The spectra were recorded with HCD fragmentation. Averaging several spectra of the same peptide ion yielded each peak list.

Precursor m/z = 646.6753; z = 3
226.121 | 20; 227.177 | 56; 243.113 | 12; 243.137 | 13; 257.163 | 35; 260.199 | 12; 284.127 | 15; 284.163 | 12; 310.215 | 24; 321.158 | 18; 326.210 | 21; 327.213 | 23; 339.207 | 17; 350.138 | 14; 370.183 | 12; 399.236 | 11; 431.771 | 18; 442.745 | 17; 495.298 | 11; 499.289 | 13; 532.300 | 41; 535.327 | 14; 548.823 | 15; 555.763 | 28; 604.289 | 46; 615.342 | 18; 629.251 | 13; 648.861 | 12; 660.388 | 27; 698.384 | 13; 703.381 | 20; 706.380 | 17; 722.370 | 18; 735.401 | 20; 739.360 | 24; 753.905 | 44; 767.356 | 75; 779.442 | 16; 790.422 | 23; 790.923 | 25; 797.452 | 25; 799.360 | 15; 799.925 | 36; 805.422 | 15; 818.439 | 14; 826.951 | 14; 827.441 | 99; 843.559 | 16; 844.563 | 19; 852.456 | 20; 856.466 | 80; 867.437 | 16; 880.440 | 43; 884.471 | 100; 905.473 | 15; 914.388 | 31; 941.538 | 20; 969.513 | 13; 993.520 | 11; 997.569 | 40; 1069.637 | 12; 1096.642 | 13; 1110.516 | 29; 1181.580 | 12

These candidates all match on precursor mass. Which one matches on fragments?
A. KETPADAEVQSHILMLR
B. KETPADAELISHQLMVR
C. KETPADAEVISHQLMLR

Selected: C, KETPADAEVISHQLMLR.

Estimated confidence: near certain, 99%
Annotation:
  284.13 int. PAD
  399.24 y6 2+
  442.75 y7 2+
  499.29 y8 2+
  548.82 y9 2+
  648.86 y11 2+
  660.39 y5
  706.38 y12 2+
  790.42 y14 2+
  790.92 y14 2+ iso1
  797.45 y6
  884.47 y7
  905.47 y16 2+
  969.51 prec 2+
  997.57 y8
  1096.64 y9